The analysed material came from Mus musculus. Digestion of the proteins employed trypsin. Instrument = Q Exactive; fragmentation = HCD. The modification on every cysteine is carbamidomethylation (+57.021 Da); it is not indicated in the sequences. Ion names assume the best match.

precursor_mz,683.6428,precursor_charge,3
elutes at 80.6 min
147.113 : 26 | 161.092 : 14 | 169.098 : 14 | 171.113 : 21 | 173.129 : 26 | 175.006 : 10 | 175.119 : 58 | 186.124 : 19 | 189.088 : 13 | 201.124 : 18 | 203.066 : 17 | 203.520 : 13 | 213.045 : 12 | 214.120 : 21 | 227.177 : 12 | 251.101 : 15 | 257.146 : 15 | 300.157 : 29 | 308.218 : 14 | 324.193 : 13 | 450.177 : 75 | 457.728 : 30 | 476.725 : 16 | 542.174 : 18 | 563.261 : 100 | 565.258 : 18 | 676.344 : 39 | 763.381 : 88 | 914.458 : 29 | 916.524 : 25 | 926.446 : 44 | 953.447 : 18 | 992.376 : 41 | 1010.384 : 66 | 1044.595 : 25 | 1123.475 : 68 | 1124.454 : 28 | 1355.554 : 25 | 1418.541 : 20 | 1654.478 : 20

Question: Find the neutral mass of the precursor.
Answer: Taking the proton mass 1.00728 off the m/z and then multiplying by 3 gives 2047.907 Da.

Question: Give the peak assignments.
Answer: 175.119: y(1) +R; 450.177: y(3) +CD; 563.261: y(4) +L; 676.344: y(5) +L; 763.381: y(6) +S; 926.446: y(7) +Y; 203.066: b(2) +SD; 1010.384: b(9); 1123.475: b(10) +I; 992.376: b(9)-H2O; 1355.554: b(12)-H2O; 173.129: internal SL-CO; 201.124: internal SL; 227.177: internal LL; 251.101: internal YS

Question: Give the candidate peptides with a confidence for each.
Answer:
- SDAYDHYSAIYSLLCDR, 0.99

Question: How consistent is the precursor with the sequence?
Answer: The calculated m/z is 683.6388, so the error is +5.9 ppm.

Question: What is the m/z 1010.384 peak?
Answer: The ion b(9) gives the peak at m/z 1010.384; it corresponds to the first 9 residues (SDAYDHYSA), charge 1+.

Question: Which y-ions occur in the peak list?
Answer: y1, y3, y4, y5, y6 and y7.

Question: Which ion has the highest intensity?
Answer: The ion y(4) accounts for m/z 563.261: the last 4 residues (LCDR), charge 1+.